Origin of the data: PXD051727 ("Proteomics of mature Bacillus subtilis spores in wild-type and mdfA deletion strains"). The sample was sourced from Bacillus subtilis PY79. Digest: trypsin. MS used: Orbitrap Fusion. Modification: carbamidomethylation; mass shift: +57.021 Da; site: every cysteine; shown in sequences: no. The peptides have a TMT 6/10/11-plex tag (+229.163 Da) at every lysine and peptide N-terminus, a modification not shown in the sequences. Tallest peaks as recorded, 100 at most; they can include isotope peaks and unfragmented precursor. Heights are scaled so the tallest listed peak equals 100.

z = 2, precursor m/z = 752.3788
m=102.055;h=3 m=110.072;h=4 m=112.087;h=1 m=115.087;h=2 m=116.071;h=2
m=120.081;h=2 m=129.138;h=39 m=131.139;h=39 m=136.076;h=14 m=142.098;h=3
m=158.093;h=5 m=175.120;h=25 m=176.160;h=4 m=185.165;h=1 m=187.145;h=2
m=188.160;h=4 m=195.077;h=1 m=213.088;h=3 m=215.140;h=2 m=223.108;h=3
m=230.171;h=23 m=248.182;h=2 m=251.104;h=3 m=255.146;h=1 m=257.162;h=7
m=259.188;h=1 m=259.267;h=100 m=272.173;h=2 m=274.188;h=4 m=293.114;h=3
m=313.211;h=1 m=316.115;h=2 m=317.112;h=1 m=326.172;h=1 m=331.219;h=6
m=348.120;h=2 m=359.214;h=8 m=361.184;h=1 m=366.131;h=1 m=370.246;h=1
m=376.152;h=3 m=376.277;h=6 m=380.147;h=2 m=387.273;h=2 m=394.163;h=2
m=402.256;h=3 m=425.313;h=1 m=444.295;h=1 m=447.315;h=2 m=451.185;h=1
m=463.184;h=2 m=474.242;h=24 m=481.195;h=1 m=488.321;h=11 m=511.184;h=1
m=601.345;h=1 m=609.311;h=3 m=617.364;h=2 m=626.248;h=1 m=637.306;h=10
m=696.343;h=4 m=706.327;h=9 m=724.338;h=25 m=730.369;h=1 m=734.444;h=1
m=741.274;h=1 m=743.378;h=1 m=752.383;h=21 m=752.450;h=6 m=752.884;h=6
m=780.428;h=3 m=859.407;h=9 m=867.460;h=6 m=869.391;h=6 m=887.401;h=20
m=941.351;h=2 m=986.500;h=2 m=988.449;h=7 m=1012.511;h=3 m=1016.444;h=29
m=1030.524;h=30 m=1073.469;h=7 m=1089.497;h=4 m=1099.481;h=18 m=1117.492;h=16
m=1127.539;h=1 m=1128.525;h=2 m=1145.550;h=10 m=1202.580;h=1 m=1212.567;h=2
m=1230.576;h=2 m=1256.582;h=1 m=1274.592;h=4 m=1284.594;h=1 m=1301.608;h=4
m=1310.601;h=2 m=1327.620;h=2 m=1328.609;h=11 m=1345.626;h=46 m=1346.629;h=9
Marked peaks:
102.055  Imm-E
112.087  Imm-R-NH3
129.138  reporter ion
131.139  reporter ion
136.076  Imm-Y
158.093  y1-NH3+
175.120  y1+
187.145  int TI-CO
215.140  int TI
223.108  int YS-CO
230.171  cleaved tag
251.104  int YS
257.162  y2-NH3+
274.188  y2+
293.114  int YE
331.219  a1+
348.120  int DYS-H2O
359.214  b1+
366.131  int DYS
370.246  y3-NH3+
376.152  int YET-H2O
380.147  int SYE
387.273  y3+
394.163  int YET
474.242  b2+
481.195  int SYET
488.321  y4+
609.311  a3+
617.364  y5+
637.306  b3+
696.343  a4+
706.327  b4-H2O+
724.338  b4+
743.378  prec-H2O++
752.383  prec++
752.884  prec++ M+1
780.428  y6+
859.407  a5+
867.460  y7+
869.391  b5-H2O+
887.401  b5+
988.449  a6+
1012.511  y8-H2O+
1016.444  b6+
1030.524  y8+
1089.497  a7+
1099.481  b7-H2O+
1117.492  b7+
1127.539  y9-H2O+
1128.525  y9-NH3+
1145.550  y9+
1202.580  a8+
1212.567  b8-H2O+
1230.576  b8+
Best match: EDYSYETIVR - 99%
Modified residues: only the fixed ones; Formula: C64[13C]4H103N14[15N]O23; Monoisotopic mass: 1502.7456 Da; Precursor error: -1.7 ppm; Explained intensity: 65%; Cleavages seen: 9 of 9; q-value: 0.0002; Protein: Spore coat protein B (cotB, P07789); Position in protein: 361-370; Protein's organism: Bacillus subtilis; Neutral mass: 1502.743 Da; Residues the ladder does not order: none